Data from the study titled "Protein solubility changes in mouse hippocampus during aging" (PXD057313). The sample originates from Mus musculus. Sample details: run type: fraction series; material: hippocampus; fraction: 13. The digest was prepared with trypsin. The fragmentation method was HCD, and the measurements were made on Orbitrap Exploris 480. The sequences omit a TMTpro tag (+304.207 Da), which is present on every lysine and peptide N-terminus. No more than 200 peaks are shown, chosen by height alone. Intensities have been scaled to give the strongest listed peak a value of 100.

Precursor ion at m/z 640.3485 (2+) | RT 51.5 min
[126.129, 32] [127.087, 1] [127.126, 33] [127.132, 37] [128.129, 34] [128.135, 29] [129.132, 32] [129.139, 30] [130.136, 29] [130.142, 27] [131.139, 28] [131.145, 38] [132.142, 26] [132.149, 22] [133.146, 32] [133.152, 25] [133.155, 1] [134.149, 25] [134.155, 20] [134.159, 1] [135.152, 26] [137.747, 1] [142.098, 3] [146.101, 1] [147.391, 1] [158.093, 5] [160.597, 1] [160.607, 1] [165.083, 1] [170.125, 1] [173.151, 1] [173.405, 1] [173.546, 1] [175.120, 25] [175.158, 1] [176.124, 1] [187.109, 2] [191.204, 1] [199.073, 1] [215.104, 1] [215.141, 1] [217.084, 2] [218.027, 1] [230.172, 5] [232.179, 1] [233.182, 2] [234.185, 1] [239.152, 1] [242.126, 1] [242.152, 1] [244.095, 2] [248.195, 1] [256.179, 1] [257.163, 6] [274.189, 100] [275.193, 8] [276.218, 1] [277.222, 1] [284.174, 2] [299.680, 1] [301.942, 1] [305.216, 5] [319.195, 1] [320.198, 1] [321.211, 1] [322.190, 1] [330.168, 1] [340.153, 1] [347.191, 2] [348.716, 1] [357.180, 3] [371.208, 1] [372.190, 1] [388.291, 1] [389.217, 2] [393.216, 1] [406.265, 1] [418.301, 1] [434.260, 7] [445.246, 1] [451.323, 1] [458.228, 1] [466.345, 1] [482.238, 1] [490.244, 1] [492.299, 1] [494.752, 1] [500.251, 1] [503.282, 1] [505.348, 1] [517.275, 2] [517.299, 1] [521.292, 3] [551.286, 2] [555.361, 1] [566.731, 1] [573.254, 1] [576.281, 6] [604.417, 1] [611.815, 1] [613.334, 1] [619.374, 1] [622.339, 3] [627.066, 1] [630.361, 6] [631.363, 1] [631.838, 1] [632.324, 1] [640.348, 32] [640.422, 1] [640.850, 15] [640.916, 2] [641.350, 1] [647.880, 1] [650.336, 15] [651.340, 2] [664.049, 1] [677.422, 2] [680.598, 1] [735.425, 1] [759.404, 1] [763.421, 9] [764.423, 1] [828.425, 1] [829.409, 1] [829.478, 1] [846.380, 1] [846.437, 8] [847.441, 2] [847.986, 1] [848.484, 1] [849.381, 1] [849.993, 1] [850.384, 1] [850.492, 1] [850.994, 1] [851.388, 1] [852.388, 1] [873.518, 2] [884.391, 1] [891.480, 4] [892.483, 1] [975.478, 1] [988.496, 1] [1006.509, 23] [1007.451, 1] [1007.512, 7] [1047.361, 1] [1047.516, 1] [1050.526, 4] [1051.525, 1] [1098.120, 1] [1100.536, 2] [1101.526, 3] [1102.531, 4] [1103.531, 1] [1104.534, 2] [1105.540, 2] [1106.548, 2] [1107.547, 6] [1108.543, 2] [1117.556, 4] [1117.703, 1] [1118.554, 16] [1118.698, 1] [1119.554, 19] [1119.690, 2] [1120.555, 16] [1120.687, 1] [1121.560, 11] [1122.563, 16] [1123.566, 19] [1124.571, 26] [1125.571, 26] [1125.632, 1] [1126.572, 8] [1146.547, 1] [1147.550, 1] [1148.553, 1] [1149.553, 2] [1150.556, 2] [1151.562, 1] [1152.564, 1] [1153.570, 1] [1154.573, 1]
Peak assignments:
ion	m/z
y1+	175.120
y2+	274.189
y3+	389.217
y4+	517.275
y5+	630.361
y6+	759.404
y7+	846.437
b1+	434.260
b2+	521.292
b3+	650.336
b4+	763.421
b5+	891.480
b6+	1006.509
y1-NH3+	158.093
y2-H2O+	256.179
y2-NH3+	257.163
y3-H2O+	371.208
y3-NH3+	372.190
y4-NH3+	500.251
y5-NH3+	613.334
y7-H2O+	828.425
y7-NH3+	829.409
b2-H2O+	503.282
b3-H2O+	632.324
b6-H2O+	988.496
a1+	406.265
a3+	622.339
a4+	735.425
p-NH3++	631.838
p++	640.348
internal-DV-CO	187.109
internal-SE-H2O	199.073
internal-DV	215.104
internal-SE	217.084
internal-LQ	242.152
internal-QD	244.095
internal-SEL	330.168
internal-LQD	357.180
internal-SELQ	458.228
intact tag	305.216
reporter ion	126.129
reporter ion	127.126
reporter ion	127.132
reporter ion	128.129
reporter ion	128.135
reporter ion	129.132
reporter ion	129.139
reporter ion	130.136
reporter ion	130.142
reporter ion	131.139
reporter ion	131.145
reporter ion	132.142
reporter ion	132.149
reporter ion	133.146
reporter ion	133.152
reporter ion	133.155
reporter ion	134.149
reporter ion	134.155
reporter ion	134.159
reporter ion	135.152
y1+ isotope	176.124
y2+ isotope	275.193
y5+ isotope	631.363
p++ isotope	640.850
p++ 2nd isotope	641.350
b3+ isotope	651.340
b4+ isotope	764.423
y7+ isotope	847.441
b5+ isotope	892.483
b6+ isotope	1007.512
Assignment: ESELQDVR
Estimated probability: 99%
Modifications: only the fixed ones
Chemical formula: C47[13C]7H91N13[15N]2O20
Calculated monoisotopic mass: 1278.6740 Da
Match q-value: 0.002
Precursor neutral mass: 1278.682 Da